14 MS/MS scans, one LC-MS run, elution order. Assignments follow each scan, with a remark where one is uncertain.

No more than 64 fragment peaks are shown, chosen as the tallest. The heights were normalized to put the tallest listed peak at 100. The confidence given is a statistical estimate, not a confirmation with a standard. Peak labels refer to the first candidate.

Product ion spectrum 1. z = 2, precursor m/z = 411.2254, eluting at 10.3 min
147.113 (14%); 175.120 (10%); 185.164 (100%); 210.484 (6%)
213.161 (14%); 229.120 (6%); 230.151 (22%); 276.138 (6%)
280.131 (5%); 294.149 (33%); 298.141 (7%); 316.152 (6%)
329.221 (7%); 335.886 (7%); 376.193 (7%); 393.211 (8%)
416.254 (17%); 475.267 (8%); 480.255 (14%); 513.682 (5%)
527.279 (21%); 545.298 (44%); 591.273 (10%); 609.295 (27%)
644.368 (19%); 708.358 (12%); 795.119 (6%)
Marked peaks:
147.113 → y1 +K
294.149 → y2 +M(ox)
393.211 → y3 +V
480.255 → y4 +S
609.295 → y5 +E
708.358 → y6 +V
213.161 → b2 +LV
230.151 → y2-CH4SO
276.138 → y2-H2O
329.221 → y3-CH4SO
376.193 → y3-NH3
416.254 → y4-CH4SO
545.298 → y5-CH4SO
591.273 → y5-H2O
185.164 → a2
229.120 → int(VE)
298.141 → int(VES-H2O)
316.152 → int(VES)
Plausible peptides:
1. LVESVM(ox)K (99%)

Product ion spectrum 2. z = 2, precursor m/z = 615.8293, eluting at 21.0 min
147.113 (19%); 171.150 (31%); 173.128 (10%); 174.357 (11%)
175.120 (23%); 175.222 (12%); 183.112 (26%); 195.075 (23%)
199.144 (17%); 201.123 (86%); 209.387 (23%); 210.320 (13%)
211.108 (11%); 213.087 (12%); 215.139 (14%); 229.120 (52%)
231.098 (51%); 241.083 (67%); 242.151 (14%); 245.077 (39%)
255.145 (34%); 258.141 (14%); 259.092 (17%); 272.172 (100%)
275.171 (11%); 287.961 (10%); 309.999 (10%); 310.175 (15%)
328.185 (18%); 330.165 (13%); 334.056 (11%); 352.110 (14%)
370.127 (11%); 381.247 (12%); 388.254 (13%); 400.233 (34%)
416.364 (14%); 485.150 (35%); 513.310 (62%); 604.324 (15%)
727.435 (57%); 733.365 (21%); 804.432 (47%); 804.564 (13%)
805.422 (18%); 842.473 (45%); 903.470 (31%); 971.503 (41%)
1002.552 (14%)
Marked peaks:
147.113 → y1 +K
275.171 → y2 +Q
388.254 → y3 +L
604.324 → y5 +SE
733.365 → y6 +E
903.470 → y8 +VA
1002.552 → y9 +V
229.120 → b2 +EV
328.185 → b3 +V
258.141 → y2-NH3
211.108 → b2-H2O
310.175 → b3-H2O
201.123 → a2
330.165 → int(SEL)
Plausible peptides:
1. EVVVAESELQK (90%)

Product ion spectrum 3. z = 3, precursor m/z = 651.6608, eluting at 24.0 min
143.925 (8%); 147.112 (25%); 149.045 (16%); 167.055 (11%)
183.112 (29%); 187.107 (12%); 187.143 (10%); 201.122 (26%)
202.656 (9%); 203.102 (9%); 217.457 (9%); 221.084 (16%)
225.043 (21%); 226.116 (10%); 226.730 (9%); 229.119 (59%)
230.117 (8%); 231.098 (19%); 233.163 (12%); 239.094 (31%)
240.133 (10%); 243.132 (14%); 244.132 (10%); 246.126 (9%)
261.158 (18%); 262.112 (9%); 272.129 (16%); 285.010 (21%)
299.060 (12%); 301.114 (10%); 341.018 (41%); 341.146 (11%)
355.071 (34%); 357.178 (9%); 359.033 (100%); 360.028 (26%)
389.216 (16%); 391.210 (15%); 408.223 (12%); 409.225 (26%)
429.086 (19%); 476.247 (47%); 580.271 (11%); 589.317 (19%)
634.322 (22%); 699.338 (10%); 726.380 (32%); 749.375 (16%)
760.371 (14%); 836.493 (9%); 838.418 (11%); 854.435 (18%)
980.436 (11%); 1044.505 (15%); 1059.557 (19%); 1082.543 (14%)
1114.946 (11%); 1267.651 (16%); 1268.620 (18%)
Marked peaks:
147.112 → y1 +K
389.216 → y3 +NQ
476.247 → y4 +S
726.380 → y6 +HI
854.435 → y7 +Q
1082.543 → y9 +DL
1267.651 → y11 +GQ
634.322 → y11++
749.375 → y13++ +TE
229.119 → b2 +LD
230.117 → y4-NH3++
201.122 → a2
301.114 → int(GQD)
357.178 → int(QDL)
Plausible peptides:
1. LDVGATEGQDLQHISNQK (99%)

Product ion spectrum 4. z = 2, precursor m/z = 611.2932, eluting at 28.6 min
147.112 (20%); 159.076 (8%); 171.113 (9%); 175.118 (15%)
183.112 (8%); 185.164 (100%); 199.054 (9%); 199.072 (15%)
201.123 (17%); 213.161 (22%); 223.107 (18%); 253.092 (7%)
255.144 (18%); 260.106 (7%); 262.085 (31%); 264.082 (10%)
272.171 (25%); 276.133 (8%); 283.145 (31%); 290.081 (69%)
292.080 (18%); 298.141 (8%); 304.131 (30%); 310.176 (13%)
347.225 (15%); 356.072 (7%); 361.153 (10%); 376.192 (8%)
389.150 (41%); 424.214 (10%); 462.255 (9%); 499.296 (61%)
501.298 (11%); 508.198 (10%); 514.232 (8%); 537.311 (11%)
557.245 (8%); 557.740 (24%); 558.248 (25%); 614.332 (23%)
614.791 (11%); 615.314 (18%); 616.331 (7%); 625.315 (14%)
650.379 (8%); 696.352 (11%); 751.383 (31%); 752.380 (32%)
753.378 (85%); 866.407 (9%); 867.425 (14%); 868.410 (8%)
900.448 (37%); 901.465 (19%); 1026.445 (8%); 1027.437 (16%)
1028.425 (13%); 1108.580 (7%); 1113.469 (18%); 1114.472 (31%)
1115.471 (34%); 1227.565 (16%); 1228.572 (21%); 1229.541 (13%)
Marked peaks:
147.112 → y1 +K
347.225 → y3 +TV
462.255 → y4 +D
625.315 → y5 +Y
696.352 → y6 +A
753.378 → y7 +G
900.448 → y8 +F
159.076 → b2 +AS
304.131 → b3-H2O
Plausible peptides:
1. ASYFGAYDTVK (99%)

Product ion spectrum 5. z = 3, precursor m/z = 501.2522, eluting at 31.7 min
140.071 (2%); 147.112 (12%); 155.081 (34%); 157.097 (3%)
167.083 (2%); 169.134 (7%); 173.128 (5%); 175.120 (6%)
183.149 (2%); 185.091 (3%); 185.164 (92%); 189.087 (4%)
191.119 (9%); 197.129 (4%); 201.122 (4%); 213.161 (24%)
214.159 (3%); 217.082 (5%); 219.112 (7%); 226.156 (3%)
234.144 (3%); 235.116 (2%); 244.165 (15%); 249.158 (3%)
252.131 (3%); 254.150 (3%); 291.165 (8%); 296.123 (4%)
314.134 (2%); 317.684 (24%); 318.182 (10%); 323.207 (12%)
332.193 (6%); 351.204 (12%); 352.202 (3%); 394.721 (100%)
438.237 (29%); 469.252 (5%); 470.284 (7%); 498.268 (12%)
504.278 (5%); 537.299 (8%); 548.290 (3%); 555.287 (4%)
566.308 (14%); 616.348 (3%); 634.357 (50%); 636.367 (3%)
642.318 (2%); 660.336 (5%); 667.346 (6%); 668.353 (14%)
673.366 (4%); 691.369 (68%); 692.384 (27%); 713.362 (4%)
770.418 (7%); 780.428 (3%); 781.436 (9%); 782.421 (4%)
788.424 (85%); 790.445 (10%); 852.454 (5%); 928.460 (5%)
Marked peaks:
147.112 → y1 +K
332.193 → y3 +GQ
469.252 → y4 +H
566.308 → y5 +P
713.362 → y6 +F
928.460 → y8 +SQ
183.149 → a2
Plausible peptides:
1. LPSEFSQFPHGQK (90%)
Another precursor seems to contribute: LVPGPVFGSK (2+, m/z 500.79): b2 213.161, y2 234.144, y3 291.165, y4 438.237, y5 537.299, y6 634.357, y8 788.424

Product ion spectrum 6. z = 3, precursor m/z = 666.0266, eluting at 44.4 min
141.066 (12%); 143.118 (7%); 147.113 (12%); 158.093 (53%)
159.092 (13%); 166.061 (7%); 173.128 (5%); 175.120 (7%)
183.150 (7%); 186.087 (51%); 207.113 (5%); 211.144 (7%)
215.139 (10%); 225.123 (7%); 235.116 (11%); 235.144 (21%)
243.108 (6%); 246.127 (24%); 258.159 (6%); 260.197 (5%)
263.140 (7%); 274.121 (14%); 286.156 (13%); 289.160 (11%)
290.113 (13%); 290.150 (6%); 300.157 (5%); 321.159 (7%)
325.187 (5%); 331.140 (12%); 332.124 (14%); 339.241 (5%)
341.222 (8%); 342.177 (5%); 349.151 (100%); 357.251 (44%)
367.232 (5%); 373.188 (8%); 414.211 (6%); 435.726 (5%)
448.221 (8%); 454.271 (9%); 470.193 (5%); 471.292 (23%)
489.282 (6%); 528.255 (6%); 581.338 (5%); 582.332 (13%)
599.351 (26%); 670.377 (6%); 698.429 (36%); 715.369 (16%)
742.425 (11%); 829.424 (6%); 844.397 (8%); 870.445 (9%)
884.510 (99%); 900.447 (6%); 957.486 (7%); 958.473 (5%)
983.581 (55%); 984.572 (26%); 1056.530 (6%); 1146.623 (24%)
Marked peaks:
175.120 → y1 +R
489.282 → y5
715.369 → y7 +PE
829.424 → y8 +N
900.447 → y9 +A
670.377 → b6
870.445 → b8 +EA
435.726 → b8++
158.093 → y1-NH3
Plausible peptides:
1. KGSHIFEALLANPEGSGLR (90%)
Another precursor seems to contribute: NAYVWVQNPLK (2+, m/z 666.36): y1 147.113, b2 186.087, y2 260.197, b3 349.151, y3 357.251, b4 448.221, y4 471.292, y5 599.351

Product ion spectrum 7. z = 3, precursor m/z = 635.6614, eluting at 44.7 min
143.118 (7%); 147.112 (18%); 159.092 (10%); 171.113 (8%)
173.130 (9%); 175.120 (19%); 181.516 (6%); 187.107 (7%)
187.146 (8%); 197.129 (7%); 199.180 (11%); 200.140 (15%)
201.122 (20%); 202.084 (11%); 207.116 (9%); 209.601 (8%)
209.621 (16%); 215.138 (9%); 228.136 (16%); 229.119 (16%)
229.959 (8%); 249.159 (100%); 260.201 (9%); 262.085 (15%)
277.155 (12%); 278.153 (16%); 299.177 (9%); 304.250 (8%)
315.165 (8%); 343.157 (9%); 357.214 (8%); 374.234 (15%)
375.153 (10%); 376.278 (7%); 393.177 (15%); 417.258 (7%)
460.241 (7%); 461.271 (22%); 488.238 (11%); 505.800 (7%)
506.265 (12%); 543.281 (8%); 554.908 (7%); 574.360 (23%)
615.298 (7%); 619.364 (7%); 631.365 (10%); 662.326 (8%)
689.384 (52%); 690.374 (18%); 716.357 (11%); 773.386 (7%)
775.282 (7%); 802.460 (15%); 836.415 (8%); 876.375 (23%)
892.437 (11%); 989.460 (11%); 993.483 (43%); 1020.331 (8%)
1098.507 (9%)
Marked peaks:
147.112 → y1 +K
260.201 → y2 +I
374.234 → y3 +N
461.271 → y4 +S
574.360 → y5 +I
689.384 → y6 +D
802.460 → y7 +I
262.085 → b2 +TC(cam)
876.375 → b7
989.460 → b8 +L
357.214 → y3-NH3
315.165 → int(ISN)
Plausible peptides:
1. TC(cam)EKLDELNIDISNIK (99%)

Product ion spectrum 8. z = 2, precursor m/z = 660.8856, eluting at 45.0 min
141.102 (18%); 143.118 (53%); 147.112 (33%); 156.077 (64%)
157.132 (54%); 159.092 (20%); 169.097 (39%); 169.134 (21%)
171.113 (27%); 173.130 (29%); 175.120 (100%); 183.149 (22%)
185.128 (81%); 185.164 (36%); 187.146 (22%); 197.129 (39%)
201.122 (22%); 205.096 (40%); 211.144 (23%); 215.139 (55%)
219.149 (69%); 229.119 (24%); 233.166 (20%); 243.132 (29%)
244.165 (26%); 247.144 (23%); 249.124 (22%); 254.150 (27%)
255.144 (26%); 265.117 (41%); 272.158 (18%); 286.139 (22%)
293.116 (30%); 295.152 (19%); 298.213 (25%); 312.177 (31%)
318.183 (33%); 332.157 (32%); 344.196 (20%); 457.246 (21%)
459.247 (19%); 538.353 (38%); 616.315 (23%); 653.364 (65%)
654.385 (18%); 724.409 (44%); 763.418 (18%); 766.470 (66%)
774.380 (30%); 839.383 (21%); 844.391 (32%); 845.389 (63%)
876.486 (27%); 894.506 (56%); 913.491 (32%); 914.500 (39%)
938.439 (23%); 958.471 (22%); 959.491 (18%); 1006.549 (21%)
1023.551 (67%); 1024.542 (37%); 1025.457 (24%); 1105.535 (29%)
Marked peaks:
175.120 → y1 +R
312.177 → y2 +H
538.353 → y4 +LI
653.364 → y5 +D
766.470 → y6 +I
894.506 → y7 +Q
1023.551 → y8 +E
185.128 → b2 +LA
298.213 → b3 +L
295.152 → y2-NH3
318.183 → y5-H2O++
1006.549 → y8-NH3
157.132 → a2
Plausible peptides:
1. LALEQIDLIHR (99%)

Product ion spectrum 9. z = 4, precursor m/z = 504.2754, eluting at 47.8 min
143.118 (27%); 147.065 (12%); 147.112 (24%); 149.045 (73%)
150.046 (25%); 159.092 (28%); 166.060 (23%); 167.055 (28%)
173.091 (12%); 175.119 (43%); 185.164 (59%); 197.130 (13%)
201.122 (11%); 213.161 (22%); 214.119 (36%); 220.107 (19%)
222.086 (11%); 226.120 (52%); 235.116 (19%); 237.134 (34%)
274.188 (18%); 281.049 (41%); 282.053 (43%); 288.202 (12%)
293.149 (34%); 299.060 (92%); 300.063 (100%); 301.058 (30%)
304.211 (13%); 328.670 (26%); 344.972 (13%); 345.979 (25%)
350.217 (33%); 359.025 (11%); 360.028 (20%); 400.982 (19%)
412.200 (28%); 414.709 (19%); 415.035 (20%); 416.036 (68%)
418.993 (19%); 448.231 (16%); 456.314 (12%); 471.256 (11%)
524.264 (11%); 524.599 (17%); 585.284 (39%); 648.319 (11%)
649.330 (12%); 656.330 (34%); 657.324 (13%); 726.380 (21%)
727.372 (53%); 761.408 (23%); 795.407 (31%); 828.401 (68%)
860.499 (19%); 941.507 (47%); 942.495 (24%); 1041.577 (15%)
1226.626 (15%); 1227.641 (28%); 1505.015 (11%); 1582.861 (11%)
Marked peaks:
175.119 → y1 +R
761.408 → y6
471.256 → b4
828.401 → b7 +EDL
941.507 → b8 +L
Plausible peptides:
1. QTLQEDLLRRFPDLNR (50%)

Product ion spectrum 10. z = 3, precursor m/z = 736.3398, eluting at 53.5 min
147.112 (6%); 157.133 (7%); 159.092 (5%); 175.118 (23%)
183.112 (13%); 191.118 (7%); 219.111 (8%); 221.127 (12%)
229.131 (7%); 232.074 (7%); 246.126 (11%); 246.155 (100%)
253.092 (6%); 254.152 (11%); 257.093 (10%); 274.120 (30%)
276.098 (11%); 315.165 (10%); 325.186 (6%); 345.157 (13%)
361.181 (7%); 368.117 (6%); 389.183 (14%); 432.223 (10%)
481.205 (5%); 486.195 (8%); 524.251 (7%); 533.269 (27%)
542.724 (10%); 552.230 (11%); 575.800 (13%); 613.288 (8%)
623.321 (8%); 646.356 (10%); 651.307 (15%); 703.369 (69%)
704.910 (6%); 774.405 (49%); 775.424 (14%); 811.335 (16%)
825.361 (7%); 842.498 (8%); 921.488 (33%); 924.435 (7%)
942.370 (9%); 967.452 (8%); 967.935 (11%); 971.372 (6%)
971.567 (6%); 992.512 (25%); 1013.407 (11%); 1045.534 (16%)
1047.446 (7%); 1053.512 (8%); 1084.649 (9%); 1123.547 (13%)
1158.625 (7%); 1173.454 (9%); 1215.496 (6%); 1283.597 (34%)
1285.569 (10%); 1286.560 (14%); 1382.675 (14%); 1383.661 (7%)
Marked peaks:
175.118 → y1 +R
246.155 → y2 +A
361.181 → y3 +D
432.223 → y4 +A
533.269 → y5 +T
646.356 → y6 +L
703.369 → y7 +G
774.405 → y8 +A
921.488 → y9 +F
992.512 → y10 +A
1123.547 → y11 +M
1283.597 → y12 +C(cam)
1382.675 → y13 +V
967.452 → y18++
1047.446 → y19++ +C(cam)
274.120 → b2 +IC(cam)
345.157 → b3 +A
825.361 → b7
924.435 → b8 +V
542.724 → b9++ +C(cam)
1215.496 → b10 +M
229.131 → y2-NH3
315.165 → y6-NH3++
246.126 → a2
191.118 → int(AF-CO)
219.111 → int(AF)
232.074 → int(C(cam)A)
253.092 → int(DH)
368.117 → int(DDH)
481.205 → int(LDDH)
Plausible peptides:
1. IC(cam)ALDDHVC(cam)MAFAGLTADAR (99%)

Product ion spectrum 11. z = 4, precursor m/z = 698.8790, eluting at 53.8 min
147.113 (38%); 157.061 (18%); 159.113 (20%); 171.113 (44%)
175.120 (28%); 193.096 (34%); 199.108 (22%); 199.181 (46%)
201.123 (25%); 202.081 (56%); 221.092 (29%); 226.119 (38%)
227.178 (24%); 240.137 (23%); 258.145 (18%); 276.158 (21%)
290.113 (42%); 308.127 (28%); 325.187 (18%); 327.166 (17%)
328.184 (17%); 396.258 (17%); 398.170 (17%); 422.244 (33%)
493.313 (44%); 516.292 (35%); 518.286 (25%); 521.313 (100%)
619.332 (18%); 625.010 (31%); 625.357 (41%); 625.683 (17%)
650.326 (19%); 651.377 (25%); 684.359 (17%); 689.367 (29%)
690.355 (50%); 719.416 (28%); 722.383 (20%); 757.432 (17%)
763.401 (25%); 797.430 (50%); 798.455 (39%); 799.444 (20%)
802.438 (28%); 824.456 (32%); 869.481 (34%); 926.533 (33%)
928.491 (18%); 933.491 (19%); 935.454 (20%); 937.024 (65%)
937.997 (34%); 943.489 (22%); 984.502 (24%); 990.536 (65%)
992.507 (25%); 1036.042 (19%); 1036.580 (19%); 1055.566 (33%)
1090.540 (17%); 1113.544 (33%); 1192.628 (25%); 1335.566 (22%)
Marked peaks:
147.113 → y1 +K
276.158 → y2 +E
518.286 → y4 +IE
1055.566 → y9
1192.628 → y10 +H
516.292 → y13+++ +LQL
824.456 → y14++ +T
937.024 → y16++ +PQ
625.010 → y16+++
1036.042 → y18++ +PT
202.081 → b2 +SN
722.383 → b8
869.481 → b17++
258.145 → y2-H2O
928.491 → y16-NH3++
325.187 → int(PGLG)
327.166 → int(TPQ)
Plausible peptides:
1. SNPPGLGVPTPQTLQLHSLTHVIEEK (90%)

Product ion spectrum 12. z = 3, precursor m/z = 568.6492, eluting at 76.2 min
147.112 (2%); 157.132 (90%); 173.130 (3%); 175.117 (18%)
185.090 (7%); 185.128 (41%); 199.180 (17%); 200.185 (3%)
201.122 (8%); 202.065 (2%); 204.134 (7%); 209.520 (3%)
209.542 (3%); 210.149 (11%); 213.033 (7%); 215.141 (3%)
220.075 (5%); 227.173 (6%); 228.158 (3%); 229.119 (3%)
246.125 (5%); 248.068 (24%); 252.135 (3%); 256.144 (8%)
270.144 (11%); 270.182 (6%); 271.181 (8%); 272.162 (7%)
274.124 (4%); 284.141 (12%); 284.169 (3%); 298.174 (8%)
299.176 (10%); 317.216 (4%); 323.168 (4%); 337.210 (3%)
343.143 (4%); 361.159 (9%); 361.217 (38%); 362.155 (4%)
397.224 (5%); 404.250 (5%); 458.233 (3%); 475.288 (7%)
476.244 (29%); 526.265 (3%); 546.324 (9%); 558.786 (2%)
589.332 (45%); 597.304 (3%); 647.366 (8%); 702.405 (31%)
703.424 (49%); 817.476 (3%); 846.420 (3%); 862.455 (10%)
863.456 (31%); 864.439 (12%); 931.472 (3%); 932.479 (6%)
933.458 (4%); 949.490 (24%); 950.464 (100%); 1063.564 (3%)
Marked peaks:
147.112 → y1 +K
204.134 → y2 +G
317.216 → y3 +L
404.250 → y4 +S
475.288 → y5 +A
546.324 → y6 +A
647.366 → y7 +T
227.173 → b2 +LL
863.456 → y9-H2O
864.439 → y9-NH3
199.180 → a2
200.185 → a2 13C
Plausible peptides:
1. LLPWLEASFTAASLGK (90%)

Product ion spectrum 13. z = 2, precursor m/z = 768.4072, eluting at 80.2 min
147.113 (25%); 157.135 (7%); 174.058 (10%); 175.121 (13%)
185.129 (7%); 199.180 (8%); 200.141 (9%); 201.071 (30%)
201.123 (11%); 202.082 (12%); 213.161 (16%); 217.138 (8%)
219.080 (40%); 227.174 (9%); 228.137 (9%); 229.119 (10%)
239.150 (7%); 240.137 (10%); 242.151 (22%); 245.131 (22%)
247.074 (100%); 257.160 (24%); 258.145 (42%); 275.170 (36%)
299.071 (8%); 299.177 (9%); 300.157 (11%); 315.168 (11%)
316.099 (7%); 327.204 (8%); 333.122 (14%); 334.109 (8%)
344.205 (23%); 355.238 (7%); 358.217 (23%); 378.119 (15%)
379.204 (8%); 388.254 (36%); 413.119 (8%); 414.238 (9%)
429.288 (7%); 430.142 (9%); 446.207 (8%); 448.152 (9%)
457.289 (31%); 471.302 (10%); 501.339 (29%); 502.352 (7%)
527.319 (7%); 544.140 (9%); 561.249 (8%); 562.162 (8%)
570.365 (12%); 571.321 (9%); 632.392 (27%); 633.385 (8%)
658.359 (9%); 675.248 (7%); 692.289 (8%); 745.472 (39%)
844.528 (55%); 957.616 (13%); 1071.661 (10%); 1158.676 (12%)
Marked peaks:
147.113 → y1 +K
275.170 → y2 +Q
388.254 → y3 +I
501.339 → y4 +L
632.392 → y5 +M
745.472 → y6 +L
844.528 → y7 +V
957.616 → y8 +I
1071.661 → y9 +N
1158.676 → y10 +S
247.074 → b2 +MD
378.119 → b3 +M
257.160 → y2-H2O
258.145 → y2-NH3
562.162 → b5-NH3
675.248 → b6-NH3
219.080 → a2
199.180 → int(LI-CO)
202.082 → int(SN)
213.161 → int(IV)
217.138 → int(LM-CO)
227.174 → int(LI)
242.151 → int(IQ)
245.131 → int(LM)
315.168 → int(SNI)
327.204 → int(NIV)
333.122 → int(MSN)
358.217 → int(LML)
446.207 → int(MSNI)
448.152 → int(DMSN)
471.302 → int(LMLI)
Plausible peptides:
1. MDMSNIVLMLIQK (99%)

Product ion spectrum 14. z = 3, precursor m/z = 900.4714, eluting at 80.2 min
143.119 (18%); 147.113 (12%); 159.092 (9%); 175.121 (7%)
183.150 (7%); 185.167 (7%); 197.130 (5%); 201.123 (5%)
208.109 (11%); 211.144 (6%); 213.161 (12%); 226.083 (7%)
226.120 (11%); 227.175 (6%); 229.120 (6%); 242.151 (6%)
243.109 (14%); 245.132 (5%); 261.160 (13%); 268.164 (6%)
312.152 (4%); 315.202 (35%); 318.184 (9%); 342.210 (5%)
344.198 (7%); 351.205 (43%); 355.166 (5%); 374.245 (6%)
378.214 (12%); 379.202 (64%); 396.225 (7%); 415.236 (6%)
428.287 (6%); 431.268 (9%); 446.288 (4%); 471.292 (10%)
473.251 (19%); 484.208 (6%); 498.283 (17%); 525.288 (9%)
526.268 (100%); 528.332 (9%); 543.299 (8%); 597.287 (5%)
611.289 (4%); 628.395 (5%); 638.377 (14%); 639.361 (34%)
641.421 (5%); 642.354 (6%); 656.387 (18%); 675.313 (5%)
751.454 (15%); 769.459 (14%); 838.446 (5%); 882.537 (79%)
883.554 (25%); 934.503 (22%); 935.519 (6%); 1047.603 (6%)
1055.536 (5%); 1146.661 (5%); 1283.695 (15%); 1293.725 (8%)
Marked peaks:
147.113 → y1 +K
1283.695 → y10
642.354 → y10++
243.109 → b2 +NQ
226.083 → b2-NH3
611.289 → b5-H2O
159.092 → immonium W
Plausible peptides:
1. NQWSIIGEFNNLPQEELLQWIK (60%)

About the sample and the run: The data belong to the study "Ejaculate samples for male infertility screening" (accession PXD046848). Organism of origin: Homo sapiens. Sample conditions: material: spermatozoa; clinical group: healthy normozoospermic fertile. Digest: trypsin. The spectra were recorded on Q Exactive HF.